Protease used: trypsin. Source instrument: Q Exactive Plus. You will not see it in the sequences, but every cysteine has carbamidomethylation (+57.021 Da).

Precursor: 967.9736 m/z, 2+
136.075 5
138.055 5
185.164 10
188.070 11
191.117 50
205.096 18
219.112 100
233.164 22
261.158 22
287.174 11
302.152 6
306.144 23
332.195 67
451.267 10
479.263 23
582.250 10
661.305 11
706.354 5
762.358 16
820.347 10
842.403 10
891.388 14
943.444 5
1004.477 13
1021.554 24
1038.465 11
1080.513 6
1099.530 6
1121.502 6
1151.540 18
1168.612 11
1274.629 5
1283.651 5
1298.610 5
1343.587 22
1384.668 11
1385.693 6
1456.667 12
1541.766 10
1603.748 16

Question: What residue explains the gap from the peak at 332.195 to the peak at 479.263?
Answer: The distance between the peaks is 147.068, which fits the residue mass of phenylalanine (F), 147.068.

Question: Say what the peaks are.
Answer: a2 191.12, y1 205.10, b2 219.11, internal FI-CO 233.16, internal FI 261.16, y2 306.14, b3 332.20, a4 451.27, b4 479.26, y5 661.31, b12++ 706.35, y6 762.36, y9 1099.53, b11 1274.63, y11 1343.59, y12 1456.67, y13 1603.75

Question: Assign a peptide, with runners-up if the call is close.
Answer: AFIFIDESHITHAFTW [0.99]

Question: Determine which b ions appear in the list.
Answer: b2, b3, b4, b11 and b12.

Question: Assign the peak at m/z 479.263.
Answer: The ion observed at m/z 479.263 is b4. It represents the first 4 residues (AFIF), charge 1+.

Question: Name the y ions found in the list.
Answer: y1, y2, y5, y6, y9, y11, y12 and y13.